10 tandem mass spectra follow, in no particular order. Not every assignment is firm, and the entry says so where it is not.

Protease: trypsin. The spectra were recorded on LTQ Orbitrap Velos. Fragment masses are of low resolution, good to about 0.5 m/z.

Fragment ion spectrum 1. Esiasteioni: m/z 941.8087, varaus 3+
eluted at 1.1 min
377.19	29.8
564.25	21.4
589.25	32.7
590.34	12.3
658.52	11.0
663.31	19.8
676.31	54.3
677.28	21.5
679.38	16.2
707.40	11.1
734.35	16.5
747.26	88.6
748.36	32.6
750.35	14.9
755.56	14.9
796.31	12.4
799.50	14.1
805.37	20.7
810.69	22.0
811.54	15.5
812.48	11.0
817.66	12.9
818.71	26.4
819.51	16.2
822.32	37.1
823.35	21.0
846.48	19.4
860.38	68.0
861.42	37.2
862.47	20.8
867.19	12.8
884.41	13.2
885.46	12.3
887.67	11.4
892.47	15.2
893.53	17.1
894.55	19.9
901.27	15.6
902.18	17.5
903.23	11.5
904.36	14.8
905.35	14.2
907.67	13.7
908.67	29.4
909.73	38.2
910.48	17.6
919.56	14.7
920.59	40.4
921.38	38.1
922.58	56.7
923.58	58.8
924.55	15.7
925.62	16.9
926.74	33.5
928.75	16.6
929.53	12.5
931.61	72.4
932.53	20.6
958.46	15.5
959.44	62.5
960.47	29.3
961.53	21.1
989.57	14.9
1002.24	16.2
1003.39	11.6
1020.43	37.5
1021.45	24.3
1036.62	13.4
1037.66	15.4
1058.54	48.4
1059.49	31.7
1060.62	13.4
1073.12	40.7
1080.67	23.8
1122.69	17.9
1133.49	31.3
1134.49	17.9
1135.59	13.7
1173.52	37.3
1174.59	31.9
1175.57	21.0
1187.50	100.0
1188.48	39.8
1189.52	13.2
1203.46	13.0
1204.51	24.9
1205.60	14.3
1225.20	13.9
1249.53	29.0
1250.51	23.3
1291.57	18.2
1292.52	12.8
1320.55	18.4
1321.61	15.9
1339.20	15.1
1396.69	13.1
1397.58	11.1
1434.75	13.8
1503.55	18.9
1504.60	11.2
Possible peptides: {"[-17.0265]-QLAM[+15.9949]HVAASKPEFVKPEDVSADVVEK": "99%"}
Mods: cyclisation to pyroglutamate on the N-terminus and oxidation on M4
Fragment matches: 589.25: y5 | 590.34: y5 iso1 | 658.52: y12^2 | 679.38: b6 | 747.26: y7 | 748.36: y7 iso1 | 750.35: b7 | 846.48: y8 | 894.55: y16^2 | 958.46: y17^2 | 989.57: b18^2 | 1002.24: y18^2 | 1036.62: b10 | 1037.66: y19^2 | 1073.12: y20^2 | 1122.69: y21^2 | 1133.49: b11 | 1134.49: b11 iso1 | 1187.50: y11 | 1188.48: y11 iso1 | 1225.20: b23^2 | 1339.20: b25^2

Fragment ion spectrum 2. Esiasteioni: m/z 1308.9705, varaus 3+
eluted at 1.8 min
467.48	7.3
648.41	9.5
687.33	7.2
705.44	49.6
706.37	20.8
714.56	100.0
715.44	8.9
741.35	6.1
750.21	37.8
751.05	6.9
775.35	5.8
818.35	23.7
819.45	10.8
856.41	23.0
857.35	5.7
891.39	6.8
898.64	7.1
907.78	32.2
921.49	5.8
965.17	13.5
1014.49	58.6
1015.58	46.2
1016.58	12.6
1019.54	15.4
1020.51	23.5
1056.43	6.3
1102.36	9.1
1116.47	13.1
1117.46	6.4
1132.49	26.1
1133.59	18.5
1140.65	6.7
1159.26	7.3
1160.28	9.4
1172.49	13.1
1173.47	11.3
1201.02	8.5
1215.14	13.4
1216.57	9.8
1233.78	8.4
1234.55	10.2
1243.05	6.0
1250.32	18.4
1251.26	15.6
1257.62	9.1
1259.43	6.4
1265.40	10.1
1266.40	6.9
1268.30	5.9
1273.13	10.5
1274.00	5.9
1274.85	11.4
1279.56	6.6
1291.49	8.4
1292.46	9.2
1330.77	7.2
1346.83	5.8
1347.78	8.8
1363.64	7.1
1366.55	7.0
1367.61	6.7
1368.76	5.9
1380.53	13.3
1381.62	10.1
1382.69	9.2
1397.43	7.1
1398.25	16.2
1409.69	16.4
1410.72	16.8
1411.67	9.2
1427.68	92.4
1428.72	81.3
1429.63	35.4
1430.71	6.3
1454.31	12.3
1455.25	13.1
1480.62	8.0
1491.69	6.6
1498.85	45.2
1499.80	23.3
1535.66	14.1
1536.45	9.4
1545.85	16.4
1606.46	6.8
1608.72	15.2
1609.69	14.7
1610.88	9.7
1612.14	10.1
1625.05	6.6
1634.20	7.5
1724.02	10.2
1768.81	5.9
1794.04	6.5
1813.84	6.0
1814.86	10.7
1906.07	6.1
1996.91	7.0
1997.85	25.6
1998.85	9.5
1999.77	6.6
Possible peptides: {"QIVGDM[+15.9949]PVYLTFDIDC[+57.0215]LDPAFAPGTGTPVIGGLTSDR": "98%"}
Mods: oxidation on M6 and carbamidomethylation on C16
Fragment matches: 648.41: y6 | 687.33: y7-18 | 705.44: y7 | 706.37: y7 iso1 | 714.56: y15^2 | 750.21: y16^2 | 818.35: y8 | 819.45: y8 iso1 | 856.41: b8 | 857.35: b8 iso1 | 907.78: y19^2 | 965.17: y20^2 | 1014.49: y10 | 1015.58: y10 iso1 | 1019.54: b9 | 1056.43: b18^2 | 1132.49: b10 | 1133.59: b10 iso1 | 1140.65: b20^2 | 1159.26: y23^2 | 1172.49: y12 | 1173.47: y12 iso1 | 1216.57: b11-17 | 1273.13: y25^2 | 1330.77: y14 | 1346.83: y26^2 | 1363.64: b12-17 | 1380.53: b12 | 1381.62: b12 iso1 | 1409.69: y15-18 | 1410.72: y15-17 | 1411.67: y15-17 iso1 | 1427.68: y15 | 1428.72: y15 iso1 | 1498.85: y16 | 1499.80: y16 iso1 | 1535.66: y29^2 | 1608.72: b14 | 1609.69: b14 iso1 | 1813.84: y19 | 1996.91: b17

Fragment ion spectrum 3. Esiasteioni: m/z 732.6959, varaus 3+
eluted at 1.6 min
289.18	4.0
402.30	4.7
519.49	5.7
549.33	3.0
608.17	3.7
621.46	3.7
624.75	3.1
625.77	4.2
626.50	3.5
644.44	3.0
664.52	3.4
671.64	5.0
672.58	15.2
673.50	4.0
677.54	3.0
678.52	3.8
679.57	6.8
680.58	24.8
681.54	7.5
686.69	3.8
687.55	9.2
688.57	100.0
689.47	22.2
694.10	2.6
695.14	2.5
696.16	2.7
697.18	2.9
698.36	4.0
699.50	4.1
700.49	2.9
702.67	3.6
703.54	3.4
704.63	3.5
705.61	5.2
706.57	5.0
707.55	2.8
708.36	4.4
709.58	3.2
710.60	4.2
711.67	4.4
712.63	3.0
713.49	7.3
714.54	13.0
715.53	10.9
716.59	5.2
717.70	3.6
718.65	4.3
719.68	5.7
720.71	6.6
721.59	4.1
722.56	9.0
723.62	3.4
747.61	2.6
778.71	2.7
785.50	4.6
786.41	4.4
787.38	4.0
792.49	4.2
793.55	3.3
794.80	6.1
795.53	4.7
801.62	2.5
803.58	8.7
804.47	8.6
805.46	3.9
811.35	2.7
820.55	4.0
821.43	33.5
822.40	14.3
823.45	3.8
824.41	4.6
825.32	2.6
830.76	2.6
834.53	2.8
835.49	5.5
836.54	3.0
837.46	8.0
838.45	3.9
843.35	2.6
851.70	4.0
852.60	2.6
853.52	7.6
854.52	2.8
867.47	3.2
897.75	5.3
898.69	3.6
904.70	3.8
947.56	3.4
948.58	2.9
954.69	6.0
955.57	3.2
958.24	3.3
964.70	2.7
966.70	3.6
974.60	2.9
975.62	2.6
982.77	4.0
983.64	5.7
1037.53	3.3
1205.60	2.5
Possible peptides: {"YTTEINVPQIGGVM[+15.9949]QM[+15.9949]LGGR": "99%"}
Mods: oxidation on M14 and oxidation on M16
Fragment matches: 289.18: y3 | 402.30: y4 | 549.33: y5 | 688.57: y13^2 | 722.56: b6 | 723.62: b6 iso1 | 803.58: b7-18 | 821.43: b7 | 822.40: b7 iso1 | 1037.53: y10

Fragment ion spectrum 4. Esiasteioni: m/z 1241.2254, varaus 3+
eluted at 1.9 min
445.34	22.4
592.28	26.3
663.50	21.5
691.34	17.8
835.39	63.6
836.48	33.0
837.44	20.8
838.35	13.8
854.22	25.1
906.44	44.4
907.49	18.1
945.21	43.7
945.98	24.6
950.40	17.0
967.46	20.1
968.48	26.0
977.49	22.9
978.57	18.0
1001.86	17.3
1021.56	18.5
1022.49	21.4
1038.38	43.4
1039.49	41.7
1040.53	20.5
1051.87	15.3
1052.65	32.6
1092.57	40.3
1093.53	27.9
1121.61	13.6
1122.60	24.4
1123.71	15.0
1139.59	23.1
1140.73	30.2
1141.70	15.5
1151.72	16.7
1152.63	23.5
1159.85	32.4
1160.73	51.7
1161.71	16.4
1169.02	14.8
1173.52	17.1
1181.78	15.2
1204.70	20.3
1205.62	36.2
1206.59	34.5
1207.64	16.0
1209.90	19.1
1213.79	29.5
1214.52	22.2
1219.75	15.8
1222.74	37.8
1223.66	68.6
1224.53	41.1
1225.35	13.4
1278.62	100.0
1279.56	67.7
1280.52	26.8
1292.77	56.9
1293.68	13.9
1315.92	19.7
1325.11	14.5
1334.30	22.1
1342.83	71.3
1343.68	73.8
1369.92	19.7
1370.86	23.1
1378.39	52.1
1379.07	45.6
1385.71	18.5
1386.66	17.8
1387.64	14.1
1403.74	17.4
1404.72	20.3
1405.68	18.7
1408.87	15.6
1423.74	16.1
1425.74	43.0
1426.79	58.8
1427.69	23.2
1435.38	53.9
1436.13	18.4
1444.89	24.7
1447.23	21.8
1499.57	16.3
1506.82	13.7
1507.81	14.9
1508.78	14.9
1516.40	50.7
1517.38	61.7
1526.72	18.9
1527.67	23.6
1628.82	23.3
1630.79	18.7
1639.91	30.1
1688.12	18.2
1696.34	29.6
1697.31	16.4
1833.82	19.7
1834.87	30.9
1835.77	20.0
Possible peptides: {"YDANNIYLATTYSETLNM[+15.9949]TTFGEDAAGDAFIANK": "99%"}
Mods: oxidation on M18
Fragment matches: 445.34: y4 | 592.28: y5 | 663.50: y6 | 691.34: b6 | 835.39: y8 | 836.48: y8 iso1 | 854.22: b7 | 906.44: y9 | 907.49: y9 iso1 | 945.21: y18^2 | 950.40: b8-17 | 967.46: b8 | 977.49: y10 | 978.57: y10 iso1 | 1038.38: b9 | 1051.87: y20^2 | 1092.57: y11 | 1093.53: y11 iso1 | 1121.61: b10-18 | 1139.59: b10 | 1159.85: y22^2 | 1213.79: b21-18^2 | 1222.74: b21^2 | 1278.62: y13 | 1279.56: y13 iso1 | 1315.92: b23^2 | 1342.83: y25^2 | 1378.39: y26^2 | 1385.71: b12-18 | 1403.74: b12 | 1408.87: b25^2 | 1425.74: y14 | 1516.40: y28^2 | 1526.72: y15 | 1833.82: b16

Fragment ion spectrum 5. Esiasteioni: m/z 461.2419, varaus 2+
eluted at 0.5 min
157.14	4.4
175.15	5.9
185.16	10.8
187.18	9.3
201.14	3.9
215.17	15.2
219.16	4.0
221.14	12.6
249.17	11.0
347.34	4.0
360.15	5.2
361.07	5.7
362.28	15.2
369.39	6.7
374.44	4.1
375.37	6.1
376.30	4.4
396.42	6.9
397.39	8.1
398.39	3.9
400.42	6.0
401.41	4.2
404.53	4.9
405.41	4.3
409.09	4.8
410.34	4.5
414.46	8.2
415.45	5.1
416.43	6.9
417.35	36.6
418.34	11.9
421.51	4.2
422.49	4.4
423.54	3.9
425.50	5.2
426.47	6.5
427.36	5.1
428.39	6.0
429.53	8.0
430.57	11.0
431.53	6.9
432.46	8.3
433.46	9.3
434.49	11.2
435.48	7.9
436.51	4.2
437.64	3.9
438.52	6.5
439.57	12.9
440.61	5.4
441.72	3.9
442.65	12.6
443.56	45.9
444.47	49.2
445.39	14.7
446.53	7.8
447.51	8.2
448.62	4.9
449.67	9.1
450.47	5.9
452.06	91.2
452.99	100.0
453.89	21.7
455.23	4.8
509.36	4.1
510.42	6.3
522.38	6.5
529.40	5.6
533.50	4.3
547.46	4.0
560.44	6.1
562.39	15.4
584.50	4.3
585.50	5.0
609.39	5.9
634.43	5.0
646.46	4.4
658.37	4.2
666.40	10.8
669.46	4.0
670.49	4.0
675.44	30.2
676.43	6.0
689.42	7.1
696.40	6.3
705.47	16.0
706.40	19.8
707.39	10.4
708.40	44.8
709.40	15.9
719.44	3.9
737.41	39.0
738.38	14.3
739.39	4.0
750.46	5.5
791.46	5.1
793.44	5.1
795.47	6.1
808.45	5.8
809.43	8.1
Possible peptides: {"LAAGSFEAR": "95%"}
Mods: none
Fragment matches: 175.15: y1 | 185.16: b2 | 452.06: p-18^2 | 609.39: y5 | 658.37: b7-18 | 666.40: y6 | 737.41: y7 | 738.38: y7 iso1 | 808.45: y8

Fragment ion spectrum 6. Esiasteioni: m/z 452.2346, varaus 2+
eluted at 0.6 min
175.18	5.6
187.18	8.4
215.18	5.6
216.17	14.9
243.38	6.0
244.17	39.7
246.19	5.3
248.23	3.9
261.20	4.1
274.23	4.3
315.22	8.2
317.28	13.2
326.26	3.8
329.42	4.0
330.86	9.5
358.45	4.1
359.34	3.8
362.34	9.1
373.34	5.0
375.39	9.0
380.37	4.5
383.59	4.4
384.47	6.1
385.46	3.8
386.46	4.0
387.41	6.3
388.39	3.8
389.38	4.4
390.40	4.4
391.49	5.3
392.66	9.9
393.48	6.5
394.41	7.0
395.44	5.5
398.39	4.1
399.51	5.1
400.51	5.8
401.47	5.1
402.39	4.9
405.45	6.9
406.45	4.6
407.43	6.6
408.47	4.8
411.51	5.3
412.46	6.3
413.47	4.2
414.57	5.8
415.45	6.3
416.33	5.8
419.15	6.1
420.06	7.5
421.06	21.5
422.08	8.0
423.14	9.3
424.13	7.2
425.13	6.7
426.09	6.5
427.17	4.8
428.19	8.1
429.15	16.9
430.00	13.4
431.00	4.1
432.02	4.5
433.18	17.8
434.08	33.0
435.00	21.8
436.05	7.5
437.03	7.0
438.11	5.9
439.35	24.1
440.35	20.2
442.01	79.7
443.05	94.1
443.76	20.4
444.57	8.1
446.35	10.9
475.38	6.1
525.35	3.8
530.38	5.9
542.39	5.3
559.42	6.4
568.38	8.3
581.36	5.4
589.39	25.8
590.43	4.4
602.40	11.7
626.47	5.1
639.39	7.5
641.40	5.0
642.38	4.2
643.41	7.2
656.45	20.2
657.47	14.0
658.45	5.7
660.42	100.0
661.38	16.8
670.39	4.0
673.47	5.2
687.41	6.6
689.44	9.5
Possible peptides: {"GWANLNTK": "80%", "anything else": "20%"}
Fragment matches: 216.17: a2 | 244.17: b2 | 248.23: y2 | 315.22: b3 | 330.86: y6^2 | 362.34: y3 | 429.15: b4 | 443.05: p-18^2 | 475.38: y4 | 542.39: b5 | 589.39: y5 | 590.43: y5 iso1 | 643.41: y6-17 | 656.45: b6 | 660.42: y6 | 661.38: y6 iso1

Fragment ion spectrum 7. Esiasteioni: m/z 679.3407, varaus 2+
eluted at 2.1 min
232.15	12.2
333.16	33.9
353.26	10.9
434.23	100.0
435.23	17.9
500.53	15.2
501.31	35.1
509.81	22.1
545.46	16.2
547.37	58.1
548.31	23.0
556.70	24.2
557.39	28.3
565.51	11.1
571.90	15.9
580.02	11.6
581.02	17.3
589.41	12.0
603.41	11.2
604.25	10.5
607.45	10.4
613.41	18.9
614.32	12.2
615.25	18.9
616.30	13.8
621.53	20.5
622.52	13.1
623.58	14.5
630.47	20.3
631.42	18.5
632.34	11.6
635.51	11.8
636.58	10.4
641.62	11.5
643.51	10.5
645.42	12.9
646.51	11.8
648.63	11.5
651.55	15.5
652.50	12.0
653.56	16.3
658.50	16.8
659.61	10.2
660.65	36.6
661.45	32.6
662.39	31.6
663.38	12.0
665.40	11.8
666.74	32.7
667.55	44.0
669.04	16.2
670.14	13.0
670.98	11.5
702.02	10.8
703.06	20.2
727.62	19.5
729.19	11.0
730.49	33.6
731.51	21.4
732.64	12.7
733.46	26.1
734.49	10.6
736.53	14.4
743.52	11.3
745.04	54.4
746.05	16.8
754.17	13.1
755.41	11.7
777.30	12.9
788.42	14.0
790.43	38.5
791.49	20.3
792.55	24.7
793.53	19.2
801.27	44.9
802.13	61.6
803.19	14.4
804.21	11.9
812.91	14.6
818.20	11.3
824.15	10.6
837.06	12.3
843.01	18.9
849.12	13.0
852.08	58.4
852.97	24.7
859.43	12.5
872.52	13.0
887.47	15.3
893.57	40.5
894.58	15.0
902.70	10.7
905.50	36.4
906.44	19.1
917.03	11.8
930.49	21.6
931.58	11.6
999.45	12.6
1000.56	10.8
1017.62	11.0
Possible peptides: not identified

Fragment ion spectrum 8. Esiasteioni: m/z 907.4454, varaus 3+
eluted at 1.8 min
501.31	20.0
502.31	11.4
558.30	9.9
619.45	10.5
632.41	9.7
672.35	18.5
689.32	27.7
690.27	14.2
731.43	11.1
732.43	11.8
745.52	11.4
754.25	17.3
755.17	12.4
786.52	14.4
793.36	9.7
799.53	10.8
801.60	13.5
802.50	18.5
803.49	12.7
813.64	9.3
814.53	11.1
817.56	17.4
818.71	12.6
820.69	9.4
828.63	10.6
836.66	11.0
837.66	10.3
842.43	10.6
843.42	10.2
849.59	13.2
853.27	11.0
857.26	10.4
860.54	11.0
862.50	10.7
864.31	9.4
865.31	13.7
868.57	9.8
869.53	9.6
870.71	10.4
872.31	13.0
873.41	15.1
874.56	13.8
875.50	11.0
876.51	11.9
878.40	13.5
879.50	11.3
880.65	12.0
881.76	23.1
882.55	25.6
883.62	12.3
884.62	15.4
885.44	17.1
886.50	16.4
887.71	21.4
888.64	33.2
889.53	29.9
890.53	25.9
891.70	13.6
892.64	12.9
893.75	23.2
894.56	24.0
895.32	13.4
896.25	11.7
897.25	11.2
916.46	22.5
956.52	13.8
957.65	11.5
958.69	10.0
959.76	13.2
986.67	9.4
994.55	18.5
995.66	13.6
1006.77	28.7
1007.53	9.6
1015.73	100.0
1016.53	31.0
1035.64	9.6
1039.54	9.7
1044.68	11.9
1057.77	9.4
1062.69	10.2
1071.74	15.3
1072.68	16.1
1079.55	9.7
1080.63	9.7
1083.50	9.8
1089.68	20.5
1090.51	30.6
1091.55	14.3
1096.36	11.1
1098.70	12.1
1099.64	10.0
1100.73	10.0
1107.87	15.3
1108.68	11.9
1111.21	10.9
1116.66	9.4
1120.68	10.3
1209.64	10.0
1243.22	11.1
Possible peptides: {"EYVALGM[+15.9949]KSNFSLFDDTDQVALLK": "40%", "anything else": "60%"}
Fragment matches: 672.35: b12^2 | 689.32: y12^2 | 786.52: y7 | 802.50: b14^2 | 1044.68: y18^2 | 1089.68: b19^2

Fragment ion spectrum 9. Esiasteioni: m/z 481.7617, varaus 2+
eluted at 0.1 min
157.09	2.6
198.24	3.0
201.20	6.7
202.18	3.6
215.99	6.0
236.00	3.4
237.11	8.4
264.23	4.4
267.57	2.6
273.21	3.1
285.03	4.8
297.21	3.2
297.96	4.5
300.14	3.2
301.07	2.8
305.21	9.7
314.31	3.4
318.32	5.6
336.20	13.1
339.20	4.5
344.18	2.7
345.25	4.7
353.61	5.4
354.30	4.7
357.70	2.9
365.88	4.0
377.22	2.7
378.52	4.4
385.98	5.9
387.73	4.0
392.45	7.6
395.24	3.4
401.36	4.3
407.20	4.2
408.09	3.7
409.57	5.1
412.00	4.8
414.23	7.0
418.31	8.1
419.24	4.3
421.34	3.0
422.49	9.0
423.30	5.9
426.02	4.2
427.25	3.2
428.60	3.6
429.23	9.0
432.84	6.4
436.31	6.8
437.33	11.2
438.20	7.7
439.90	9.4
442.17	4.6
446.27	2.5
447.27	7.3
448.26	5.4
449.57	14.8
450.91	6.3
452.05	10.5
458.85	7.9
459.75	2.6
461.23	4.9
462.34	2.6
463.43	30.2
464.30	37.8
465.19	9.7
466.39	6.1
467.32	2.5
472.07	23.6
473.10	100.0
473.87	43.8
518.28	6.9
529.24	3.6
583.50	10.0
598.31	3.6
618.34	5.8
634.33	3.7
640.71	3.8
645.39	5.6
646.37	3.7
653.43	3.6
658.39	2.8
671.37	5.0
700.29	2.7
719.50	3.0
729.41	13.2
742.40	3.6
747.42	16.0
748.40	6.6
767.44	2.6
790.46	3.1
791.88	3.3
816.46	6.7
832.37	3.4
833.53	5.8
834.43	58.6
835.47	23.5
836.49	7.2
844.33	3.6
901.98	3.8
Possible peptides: {"KSEAEIASK": "60%", "anything else": "40%"}
Fragment matches: 198.24: b2-18 | 305.21: y3 | 345.25: b3 | 418.31: y4 | 473.10: p-18^2 | 618.34: y6 | 658.39: b6 | 729.41: b7 | 747.42: y7 | 748.40: y7 iso1 | 834.43: y8 | 835.47: y8 iso1

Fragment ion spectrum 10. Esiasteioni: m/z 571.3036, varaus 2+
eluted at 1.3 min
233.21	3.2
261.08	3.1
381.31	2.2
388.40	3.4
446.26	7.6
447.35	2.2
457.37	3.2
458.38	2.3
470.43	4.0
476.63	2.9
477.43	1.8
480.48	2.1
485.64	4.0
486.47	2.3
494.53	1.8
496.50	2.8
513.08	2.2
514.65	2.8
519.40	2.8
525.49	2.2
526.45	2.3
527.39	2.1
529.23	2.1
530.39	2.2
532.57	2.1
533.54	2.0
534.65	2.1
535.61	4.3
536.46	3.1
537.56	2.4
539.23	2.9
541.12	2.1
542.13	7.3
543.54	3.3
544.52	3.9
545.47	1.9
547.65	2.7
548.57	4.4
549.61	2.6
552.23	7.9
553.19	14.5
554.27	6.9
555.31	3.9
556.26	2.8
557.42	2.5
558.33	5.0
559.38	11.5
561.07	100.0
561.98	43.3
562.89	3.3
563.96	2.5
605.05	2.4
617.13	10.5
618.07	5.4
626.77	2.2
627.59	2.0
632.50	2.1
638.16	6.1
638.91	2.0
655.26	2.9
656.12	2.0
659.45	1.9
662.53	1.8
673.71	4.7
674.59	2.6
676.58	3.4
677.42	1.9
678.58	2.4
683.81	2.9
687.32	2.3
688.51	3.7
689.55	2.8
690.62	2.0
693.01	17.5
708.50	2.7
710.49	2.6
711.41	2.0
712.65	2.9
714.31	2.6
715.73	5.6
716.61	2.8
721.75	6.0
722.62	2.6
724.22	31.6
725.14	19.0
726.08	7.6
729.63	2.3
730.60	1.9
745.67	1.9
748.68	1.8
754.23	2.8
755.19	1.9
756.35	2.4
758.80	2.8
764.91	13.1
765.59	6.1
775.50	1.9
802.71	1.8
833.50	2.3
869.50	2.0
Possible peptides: no confident match